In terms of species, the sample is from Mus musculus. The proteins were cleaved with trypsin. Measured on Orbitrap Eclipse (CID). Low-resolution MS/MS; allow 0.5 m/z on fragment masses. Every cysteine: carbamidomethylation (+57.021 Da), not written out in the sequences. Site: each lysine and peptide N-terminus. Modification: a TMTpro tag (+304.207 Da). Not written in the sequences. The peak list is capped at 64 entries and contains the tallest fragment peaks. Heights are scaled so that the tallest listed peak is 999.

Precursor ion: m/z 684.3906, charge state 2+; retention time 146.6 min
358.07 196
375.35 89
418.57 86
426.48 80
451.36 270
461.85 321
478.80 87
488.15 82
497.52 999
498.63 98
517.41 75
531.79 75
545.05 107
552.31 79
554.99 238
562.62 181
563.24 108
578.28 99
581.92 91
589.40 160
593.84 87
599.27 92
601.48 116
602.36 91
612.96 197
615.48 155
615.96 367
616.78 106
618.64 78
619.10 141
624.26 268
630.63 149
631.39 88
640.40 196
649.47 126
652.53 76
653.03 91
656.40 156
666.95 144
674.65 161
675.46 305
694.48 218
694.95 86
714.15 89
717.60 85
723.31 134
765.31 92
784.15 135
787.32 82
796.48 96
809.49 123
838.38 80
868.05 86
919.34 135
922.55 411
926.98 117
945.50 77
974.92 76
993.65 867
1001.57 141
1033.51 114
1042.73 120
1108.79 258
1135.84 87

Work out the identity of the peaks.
{"375.35": "y3", "656.40": "y6-H2O", "675.46": "parent-H2O++", "694.48": "b3", "809.49": "b4", "922.55": "b5", "993.65": "b6", "1108.79": "b7"}

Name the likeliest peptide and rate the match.
LLYDLADQL (secure)

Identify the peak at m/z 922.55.
Identity of m/z 922.55: b5 - the first 5 residues (LLYDL), charge 1+.

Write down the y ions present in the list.
y3.

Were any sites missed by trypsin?
Zero missed sites.